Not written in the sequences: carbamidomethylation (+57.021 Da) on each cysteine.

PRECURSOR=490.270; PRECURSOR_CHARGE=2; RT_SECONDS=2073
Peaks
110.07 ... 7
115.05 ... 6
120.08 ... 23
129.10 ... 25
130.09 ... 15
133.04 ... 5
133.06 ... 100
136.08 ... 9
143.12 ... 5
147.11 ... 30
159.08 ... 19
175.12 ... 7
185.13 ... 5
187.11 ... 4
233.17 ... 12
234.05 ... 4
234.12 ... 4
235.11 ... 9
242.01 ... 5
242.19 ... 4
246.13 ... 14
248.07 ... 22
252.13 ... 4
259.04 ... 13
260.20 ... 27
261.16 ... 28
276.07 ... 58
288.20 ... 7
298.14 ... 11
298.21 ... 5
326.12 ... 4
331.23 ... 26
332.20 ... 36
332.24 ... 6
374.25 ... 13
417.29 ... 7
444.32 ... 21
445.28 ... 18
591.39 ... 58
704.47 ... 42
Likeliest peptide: DCIFLALK - 0.99
Monoisotopic mass: 978.5208 Da
Order not shown by the fragments: D1-C2
What each peak is: 120.08 F immonium; 129.10 y1-H2O; 130.09 y1-NH3; 133.04 C(cam) immonium; 147.11 y1; 185.13 int(LA); 233.17 int(IF-CO); 242.19 y2-H2O; 248.07 a2; 260.20 y2; 261.16 int(IF); 276.07 b2; 298.21 int(LAL); 331.23 y3; 332.20 int(FLA); 374.25 int(IFL); 444.32 y4; 445.28 int(IFLA); 591.39 y5; 704.47 y6

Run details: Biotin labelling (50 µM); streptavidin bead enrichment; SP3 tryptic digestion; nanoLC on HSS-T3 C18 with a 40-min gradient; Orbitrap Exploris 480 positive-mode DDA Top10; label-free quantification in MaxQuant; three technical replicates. Protease for the digest: trypsin. Fragmentation method: HCD.